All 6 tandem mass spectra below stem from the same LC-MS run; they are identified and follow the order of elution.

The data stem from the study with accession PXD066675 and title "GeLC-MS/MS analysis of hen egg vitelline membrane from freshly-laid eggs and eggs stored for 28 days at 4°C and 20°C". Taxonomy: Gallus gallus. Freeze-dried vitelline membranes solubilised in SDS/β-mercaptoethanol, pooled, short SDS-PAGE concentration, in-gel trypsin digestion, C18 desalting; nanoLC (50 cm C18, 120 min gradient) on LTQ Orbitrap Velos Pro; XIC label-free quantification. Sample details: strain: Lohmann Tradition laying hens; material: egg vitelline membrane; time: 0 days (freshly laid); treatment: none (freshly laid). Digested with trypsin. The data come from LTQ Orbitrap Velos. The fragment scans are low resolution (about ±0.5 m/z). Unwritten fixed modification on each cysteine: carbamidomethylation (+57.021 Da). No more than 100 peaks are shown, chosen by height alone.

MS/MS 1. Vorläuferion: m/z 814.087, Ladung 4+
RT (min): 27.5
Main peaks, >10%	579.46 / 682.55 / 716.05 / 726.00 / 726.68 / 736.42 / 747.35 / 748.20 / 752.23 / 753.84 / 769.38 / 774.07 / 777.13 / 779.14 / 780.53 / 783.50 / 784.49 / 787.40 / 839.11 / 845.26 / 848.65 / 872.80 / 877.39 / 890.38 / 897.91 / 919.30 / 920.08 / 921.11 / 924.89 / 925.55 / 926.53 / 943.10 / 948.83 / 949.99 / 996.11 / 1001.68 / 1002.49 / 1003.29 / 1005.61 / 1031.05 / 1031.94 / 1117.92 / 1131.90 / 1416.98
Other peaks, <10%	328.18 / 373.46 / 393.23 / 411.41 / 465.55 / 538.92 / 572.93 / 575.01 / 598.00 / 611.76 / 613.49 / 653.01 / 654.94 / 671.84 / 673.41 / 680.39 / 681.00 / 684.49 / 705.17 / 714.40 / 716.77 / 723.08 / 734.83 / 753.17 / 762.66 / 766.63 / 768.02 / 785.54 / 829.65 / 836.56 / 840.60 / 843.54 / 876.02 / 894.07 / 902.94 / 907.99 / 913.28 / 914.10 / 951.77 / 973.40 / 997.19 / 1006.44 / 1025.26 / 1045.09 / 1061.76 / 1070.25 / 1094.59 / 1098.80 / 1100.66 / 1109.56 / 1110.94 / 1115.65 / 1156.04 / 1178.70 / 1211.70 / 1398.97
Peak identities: 393.23 -> b3-18; 575.01 -> y11^2; 680.39 -> b12^2; 682.55 -> y14^2; 726.00 -> y15^2; 752.23 -> b14^2; 783.50 -> y16^2; 845.26 -> b16^2; 876.02 -> y18^2; 919.30 -> y8 or y19^2; 924.89 -> y28^3; 948.83 -> y29^3; 1002.49 -> b9; 1003.29 -> b9 M+1; 1005.61 -> y21^2; 1031.05 -> y31^3; 1070.25 -> y22^2; 1115.65 -> b10; 1211.70 -> b25^2
Proposed peptides:
1) YSCAPDNHGLEDGSGQDSGSAAGTSHETKGNF [almost certain, 99%]
Elemental formula: C131H193N41O55S
Intensity explained: 36%
Residues whose order the peaks leave open: S2-C3, P5-G9, G13-S14, G15-Q16, G19-A21, A22-S25, H26-F32

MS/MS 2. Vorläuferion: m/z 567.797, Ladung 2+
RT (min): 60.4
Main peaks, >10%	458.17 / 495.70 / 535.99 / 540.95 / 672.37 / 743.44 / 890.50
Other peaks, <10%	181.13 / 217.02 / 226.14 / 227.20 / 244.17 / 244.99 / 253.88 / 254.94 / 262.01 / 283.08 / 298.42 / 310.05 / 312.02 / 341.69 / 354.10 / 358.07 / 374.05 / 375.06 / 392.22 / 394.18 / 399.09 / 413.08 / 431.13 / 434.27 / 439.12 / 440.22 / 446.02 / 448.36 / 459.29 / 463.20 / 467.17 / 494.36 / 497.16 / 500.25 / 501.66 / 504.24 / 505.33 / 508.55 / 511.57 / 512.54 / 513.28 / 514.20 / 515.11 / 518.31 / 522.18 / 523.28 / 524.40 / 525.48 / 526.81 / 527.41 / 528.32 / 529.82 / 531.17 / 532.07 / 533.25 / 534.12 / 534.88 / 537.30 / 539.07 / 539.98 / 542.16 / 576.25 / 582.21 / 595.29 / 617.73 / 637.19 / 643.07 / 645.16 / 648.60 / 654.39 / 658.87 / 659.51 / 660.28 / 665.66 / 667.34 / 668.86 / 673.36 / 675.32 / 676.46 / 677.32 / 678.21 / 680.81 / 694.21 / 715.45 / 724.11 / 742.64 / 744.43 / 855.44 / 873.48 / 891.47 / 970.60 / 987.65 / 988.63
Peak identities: 262.01 -> y2; 374.05 -> b3-18; 392.22 -> b3; 440.22 -> y4-18; 458.17 -> y4; 459.29 -> y4 M+1; 672.37 -> y6; 673.36 -> y6 M+1; 677.32 -> b6; 743.44 -> y7; 744.43 -> y7 M+1; 890.50 -> y8; 891.47 -> y8 M+1
Proposed peptides:
1) M(+15.99)PFALTPVDK [almost certain, 99%]
Elemental formula: C52H83N11O15S
Intensity explained: 22%
Residues whose order the peaks leave open: M1-P2, L5-T6, P7-V8, D9-K10

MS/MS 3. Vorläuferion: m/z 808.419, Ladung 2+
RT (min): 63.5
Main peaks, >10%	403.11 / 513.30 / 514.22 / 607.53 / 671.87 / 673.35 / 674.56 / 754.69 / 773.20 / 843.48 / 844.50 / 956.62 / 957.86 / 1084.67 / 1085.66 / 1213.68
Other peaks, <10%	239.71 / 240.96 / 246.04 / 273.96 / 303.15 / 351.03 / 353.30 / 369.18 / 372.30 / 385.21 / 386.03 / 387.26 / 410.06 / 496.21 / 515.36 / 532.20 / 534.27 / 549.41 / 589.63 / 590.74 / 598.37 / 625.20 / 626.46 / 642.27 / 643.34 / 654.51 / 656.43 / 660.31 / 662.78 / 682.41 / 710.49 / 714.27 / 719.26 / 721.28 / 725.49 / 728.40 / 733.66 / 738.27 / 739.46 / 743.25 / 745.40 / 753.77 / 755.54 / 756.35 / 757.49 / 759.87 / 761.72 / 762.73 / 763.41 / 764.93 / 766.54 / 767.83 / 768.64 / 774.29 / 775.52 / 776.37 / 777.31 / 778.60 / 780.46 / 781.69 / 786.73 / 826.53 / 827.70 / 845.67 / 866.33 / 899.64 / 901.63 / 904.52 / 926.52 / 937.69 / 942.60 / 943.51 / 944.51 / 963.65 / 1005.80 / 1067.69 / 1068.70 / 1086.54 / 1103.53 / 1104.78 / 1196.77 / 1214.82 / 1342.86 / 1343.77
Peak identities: 246.04 -> a2; 303.15 -> y2; 385.21 -> b3-18; 403.11 -> b3; 513.30 -> y4; 532.20 -> b4; 607.53 -> y10^2; 642.27 -> b5-18; 660.31 -> b5; 671.87 -> y11^2; 673.35 -> y5; 728.40 -> y12^2; 745.40 -> a6; 756.35 -> b6-17; 757.49 -> b6-17 M+1; 773.20 -> b6; 774.29 -> b6 M+1; 843.48 -> y7; 844.50 -> y7 M+1; 926.52 -> b8-17; 943.51 -> b8; 944.51 -> b8 M+1; 956.62 -> y8; 1084.67 -> y9; 1085.66 -> y9 M+1; 1103.53 -> b9; 1213.68 -> y10; 1214.82 -> y10 M+1; 1342.86 -> y11; 1343.77 -> y11 M+1
Proposed peptides:
1) CLEEQLGLCPLKR [almost certain, 99%]
Elemental formula: C68H118N20O21S2
Intensity explained: 63%
Residues whose order the peaks leave open: G7-L8, P10-L11, K12-R13

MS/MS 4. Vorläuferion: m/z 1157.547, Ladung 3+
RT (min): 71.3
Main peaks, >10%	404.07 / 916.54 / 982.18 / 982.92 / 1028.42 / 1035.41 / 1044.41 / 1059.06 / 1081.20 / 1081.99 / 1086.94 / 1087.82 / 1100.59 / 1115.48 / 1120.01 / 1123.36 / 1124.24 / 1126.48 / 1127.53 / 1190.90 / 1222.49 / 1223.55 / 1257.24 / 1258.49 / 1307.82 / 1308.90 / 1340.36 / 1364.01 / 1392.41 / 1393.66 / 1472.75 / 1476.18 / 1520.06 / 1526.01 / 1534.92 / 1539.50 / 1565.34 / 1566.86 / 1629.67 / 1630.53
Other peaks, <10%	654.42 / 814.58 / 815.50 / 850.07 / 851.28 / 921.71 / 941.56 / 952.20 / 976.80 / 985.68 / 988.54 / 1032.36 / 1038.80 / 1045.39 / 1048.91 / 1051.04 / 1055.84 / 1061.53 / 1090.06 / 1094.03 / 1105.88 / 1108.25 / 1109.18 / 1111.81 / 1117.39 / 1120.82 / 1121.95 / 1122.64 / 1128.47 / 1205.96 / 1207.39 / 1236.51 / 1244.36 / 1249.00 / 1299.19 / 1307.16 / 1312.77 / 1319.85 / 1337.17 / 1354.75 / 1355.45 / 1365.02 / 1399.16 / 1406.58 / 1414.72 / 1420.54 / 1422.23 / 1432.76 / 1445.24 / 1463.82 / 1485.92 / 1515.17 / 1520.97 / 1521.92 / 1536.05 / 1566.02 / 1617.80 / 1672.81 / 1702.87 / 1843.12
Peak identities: 404.07 -> y3; 654.42 -> y5; 815.50 -> b15^2; 851.28 -> b16^2; 921.71 -> y16^2; 941.56 -> b9-18; 982.18 -> y26^3; 985.68 -> y17^2; 1028.42 -> y8; 1035.41 -> y18^2; 1086.94 -> y29^3; 1115.48 -> b21^2; 1120.01 -> y30^3; 1126.48 -> y9-17 or b11-18; 1127.53 -> b11-17; 1128.47 -> b11-17 M+1; 1222.49 -> b23^2; 1307.16 -> y23^2; 1354.75 -> y24-18^2; 1364.01 -> y24^2; 1392.41 -> y25^2; 1485.92 -> y12; 1565.34 -> y28^2; 1629.67 -> b15 or y29^2
Proposed peptides:
1) IVEGECGLTGKEEVQAEVGSRVDLTCSYPCK [highly likely, 90%]
Elemental formula: C144H236N40O53S3
Intensity explained: 28%
Residues whose order the peaks leave open: G4-E5, T9-E13, E17-G19, S20-R21, V22-D23, L24-C26, S27-Y28, P29-K31

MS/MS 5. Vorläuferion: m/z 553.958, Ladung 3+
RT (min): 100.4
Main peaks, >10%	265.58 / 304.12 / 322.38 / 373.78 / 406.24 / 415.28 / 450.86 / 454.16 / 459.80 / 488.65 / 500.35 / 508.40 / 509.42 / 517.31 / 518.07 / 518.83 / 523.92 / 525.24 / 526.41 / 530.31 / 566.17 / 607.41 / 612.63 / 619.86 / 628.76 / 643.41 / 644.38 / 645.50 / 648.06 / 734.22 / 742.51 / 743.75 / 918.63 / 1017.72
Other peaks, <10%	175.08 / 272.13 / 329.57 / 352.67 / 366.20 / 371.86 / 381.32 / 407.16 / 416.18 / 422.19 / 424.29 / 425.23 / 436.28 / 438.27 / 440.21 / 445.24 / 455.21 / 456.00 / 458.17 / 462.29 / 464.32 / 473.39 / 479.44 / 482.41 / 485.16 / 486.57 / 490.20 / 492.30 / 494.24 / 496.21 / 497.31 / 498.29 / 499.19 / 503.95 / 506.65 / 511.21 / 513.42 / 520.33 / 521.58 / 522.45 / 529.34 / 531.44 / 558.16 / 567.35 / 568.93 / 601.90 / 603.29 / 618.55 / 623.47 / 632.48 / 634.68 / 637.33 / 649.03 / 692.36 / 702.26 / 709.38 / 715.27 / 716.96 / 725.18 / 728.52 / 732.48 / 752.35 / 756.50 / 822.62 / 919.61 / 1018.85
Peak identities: 322.38 -> y5^2 or b6^2; 371.86 -> b7^2; 459.80 -> y7^2; 500.35 -> b9-18^2 or y8-18^2; 509.42 -> y8^2 or b9^2; 530.31 -> b5; 531.44 -> b5 M+1; 566.17 -> y9^2; 601.90 -> b11^2; 643.41 -> b6 or y5; 742.51 -> b7; 918.63 -> y7; 919.61 -> y7 M+1; 1017.72 -> y8; 1018.85 -> y8 M+1
Proposed peptides:
1) TQNGEIVQFKGWPR [almost certain, 98%]
Elemental formula: C75H114N22O21
Intensity explained: 28%
Residues whose order the peaks leave open: T1-E5, Q8-G11, W12-R14

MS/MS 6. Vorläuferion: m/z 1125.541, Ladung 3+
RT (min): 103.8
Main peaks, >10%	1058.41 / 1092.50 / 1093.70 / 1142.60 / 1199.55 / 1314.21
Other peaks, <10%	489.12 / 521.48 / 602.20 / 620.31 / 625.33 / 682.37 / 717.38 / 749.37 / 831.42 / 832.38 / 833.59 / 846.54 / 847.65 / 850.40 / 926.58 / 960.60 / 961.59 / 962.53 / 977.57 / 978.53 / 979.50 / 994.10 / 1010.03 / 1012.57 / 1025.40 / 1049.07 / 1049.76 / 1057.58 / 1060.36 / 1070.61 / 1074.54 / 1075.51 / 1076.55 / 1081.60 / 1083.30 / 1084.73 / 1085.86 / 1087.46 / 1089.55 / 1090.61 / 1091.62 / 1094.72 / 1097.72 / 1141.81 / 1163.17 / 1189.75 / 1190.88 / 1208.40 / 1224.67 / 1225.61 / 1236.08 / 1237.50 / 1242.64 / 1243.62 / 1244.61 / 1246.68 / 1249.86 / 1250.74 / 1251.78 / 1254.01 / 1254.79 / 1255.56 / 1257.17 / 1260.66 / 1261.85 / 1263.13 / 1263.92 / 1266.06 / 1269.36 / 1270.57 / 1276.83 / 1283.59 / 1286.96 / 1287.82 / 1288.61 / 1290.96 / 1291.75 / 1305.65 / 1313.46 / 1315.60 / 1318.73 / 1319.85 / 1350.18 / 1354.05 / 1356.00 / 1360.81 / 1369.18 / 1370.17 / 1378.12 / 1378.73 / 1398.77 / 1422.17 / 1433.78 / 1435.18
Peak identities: 749.37 -> b6; 846.54 -> y8; 847.65 -> y8 M+1; 850.40 -> b7; 977.57 -> y9; 978.53 -> b8; 979.50 -> b8 M+1; 1058.41 -> y19^2; 1074.54 -> b9-18; 1075.51 -> b9-17; 1076.55 -> b9-17 M+1; 1090.61 -> y10; 1091.62 -> y10 M+1; 1092.50 -> b9; 1093.70 -> y20^2 or b19^2; 1199.55 -> b21^2 or y22^2; 1242.64 -> b11-18; 1254.79 -> y23-17^2; 1260.66 -> b11; 1261.85 -> b11 M+1; 1318.73 -> y12; 1319.85 -> y12 M+1; 1378.12 -> y25^2
Proposed peptides:
1) EVDYLETQNPAPPCVEVDEVLMEKQAATAK [almost certain, 99%]
Elemental formula: C145H232N36O52S2
Intensity explained: 51%
Residues whose order the peaks leave open: E1-L5, P10-A11, P12-D18, E19-V20, E23-K30